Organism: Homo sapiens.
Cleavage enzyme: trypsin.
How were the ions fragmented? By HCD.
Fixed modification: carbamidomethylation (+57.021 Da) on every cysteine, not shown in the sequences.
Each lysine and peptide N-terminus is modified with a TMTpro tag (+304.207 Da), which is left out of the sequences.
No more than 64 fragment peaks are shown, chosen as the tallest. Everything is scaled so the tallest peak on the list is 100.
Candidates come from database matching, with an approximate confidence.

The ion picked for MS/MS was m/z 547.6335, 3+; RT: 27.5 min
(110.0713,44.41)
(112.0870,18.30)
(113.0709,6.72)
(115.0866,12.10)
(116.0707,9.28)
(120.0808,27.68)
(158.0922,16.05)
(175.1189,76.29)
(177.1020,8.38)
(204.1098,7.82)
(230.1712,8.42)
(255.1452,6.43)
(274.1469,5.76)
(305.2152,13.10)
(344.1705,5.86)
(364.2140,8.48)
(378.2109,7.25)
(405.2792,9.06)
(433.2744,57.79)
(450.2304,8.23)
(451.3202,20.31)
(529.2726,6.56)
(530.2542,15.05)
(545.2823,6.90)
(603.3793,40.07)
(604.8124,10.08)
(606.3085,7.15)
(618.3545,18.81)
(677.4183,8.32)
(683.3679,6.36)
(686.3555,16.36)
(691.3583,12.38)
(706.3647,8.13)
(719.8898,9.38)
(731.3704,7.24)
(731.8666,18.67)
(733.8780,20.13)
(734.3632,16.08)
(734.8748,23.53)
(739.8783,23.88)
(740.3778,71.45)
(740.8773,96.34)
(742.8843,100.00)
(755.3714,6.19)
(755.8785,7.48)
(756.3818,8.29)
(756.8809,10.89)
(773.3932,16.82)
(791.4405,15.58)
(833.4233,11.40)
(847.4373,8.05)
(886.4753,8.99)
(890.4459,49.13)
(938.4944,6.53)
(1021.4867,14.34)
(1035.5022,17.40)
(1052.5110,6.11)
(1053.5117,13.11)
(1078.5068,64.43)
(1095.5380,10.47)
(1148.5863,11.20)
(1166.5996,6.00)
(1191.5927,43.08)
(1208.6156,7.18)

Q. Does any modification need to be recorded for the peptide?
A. No, none.

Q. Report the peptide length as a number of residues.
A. 11 residues long.

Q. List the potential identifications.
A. QNAHIVEWSPR, 98%

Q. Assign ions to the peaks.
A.
110.0713	immonium H
112.0870	immonium R-NH3
158.0922	y1-NH3
175.1189	y1
255.1452	y2-NH3
305.2152	intact tag
378.2109	b4 2+
405.2792	a1
433.2744	b1
545.2823	y4
604.8124	y10 2+
618.3545	b3
773.3932	y6
886.4753	y7
1191.5927	y10-NH3
1208.6156	y10

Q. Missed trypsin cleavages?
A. Missed sites: 0.

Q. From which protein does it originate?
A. p21-activated protein kinase-interacting protein 1 (PAK1IP1, Q9NWT1), residues 165 to 175.